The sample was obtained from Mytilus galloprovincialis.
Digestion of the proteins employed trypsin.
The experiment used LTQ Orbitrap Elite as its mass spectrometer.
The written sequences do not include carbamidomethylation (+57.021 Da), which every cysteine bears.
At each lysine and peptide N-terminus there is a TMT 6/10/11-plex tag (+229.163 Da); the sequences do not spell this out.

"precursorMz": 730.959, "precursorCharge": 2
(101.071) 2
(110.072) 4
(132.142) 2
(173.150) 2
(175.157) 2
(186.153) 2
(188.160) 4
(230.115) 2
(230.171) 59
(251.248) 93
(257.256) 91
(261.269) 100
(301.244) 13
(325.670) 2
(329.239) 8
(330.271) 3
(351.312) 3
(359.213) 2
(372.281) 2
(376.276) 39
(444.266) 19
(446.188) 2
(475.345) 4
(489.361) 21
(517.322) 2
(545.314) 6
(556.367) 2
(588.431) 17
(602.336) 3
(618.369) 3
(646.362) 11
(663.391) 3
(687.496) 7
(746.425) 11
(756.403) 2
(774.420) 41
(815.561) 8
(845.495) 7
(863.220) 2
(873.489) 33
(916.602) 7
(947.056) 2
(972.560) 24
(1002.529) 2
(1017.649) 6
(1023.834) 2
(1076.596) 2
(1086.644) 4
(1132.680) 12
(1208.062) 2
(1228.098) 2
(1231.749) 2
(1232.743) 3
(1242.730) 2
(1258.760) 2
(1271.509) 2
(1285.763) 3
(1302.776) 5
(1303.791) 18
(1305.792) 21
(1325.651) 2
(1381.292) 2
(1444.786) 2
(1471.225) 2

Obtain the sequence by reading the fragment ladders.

With a charge of 2+, the precursor at m/z 730.959 amounts to 1459.903 Da as a neutral molecule.

y ions in order from the C-terminus, measured from water plus a proton (19.018):
y1 376.276: +357.258 = K(+229.16)
y2 489.361: +113.085 = L/I
y3 588.431: +99.070 = V
y4 687.496: +99.065 = V
y5 815.561: +128.065 = Q
y6 916.602: +101.041 = T
y7 1017.649: +101.047 = T
y8 1132.680: +115.031 = D
Last y -> MH+ (whole peptide): 328.23 = V with the terminal +229.16

Series: b; read from: N-terminus; start: a proton (1.007):
b1 329.239: +328.232 = V with the terminal +229.16
b2 444.266: +115.027 = D
b3 545.314: +101.048 = T
b4 646.362: +101.048 = T
b5 774.420: +128.058 = Q
b6 873.489: +99.069 = V
b7 972.560: +99.071 = V
From the last b ion up to MH+ less water: 470.34 = maybe K(+229.16) + L/I; order not shown

Match: VDTTQVVLK, calculated mass 1459.902 Da. Caveat: nothing in these steps tells L from I.

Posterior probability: 99%
Ion assignments: y1 (376.276); y2 (489.361); y3 (588.431); y4 (687.496); y5 (815.561); y6 (916.602); y7 (1017.649); y8 (1132.680); b1 (329.239); b2 (444.266); b3 (545.314); b4 (646.362); b5 (774.420); b6 (873.489); b7 (972.560); b5-H2O (756.403); a1 (301.244); a3 (517.322); a4 (618.369); a5 (746.425); a6 (845.495); internal DTTQ (446.188); Imm-Q (101.071); cleaved tag (230.171)